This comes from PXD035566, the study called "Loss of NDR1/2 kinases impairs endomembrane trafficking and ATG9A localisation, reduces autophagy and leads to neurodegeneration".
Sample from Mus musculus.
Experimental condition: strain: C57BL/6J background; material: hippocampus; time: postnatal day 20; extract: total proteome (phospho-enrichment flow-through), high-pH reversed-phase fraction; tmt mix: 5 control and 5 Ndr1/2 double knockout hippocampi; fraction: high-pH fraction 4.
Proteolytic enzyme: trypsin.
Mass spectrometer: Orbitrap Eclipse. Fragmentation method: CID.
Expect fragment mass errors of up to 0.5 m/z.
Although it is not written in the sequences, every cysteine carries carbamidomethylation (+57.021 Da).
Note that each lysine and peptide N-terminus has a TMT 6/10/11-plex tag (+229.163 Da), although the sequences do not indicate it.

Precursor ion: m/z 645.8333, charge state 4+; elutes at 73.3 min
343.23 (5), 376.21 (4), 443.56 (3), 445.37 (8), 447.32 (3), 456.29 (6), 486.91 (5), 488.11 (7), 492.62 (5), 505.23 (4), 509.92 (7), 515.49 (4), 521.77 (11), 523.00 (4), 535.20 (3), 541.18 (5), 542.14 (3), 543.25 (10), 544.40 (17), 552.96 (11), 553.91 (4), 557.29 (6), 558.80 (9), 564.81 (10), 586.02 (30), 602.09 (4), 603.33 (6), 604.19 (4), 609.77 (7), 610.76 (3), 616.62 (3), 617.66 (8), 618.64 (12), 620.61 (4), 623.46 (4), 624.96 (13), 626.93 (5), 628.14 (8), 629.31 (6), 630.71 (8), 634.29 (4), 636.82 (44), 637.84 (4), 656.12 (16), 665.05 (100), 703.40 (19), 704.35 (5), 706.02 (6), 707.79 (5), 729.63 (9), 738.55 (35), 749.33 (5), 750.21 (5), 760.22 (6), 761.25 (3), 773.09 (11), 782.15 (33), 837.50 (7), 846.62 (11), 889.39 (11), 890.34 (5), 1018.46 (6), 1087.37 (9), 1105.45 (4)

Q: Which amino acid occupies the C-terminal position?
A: Lysine [K].

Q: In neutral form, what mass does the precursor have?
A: 2579.304 Da = 4 × (m/z − 1.00728).

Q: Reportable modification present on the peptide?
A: No modifications to list.

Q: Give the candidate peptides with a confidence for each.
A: LSLCGEESFGTGSDHIREK
Confidence in the match: confident, 99%
Other candidates: none in contention

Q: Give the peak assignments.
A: b(1) 343.23, y(1) 376.21, y(2) 505.23, y(12)+++ 521.77, b(3) 543.25, y(13)+++ 564.81, y(8)++ 586.02, y(9)++ 636.82, y(10)++ 665.05, b(4) 703.40, b(4) M+1 704.35, y(11)++ 738.55, b(5) 760.22, b(5) M+1 761.25, y(12)-H2O++ 773.09, y(12)++ 782.15, y(13)++ 846.62, b(6) 889.39, b(6) M+1 890.34, b(7) 1018.46, b(8)-H2O 1087.37, b(8) 1105.45

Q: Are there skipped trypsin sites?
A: Uncut after R17; total 1.

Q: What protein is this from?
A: Phosphoglucomutase-1 (Pgm1, Q9D0F9), residues 371 to 389.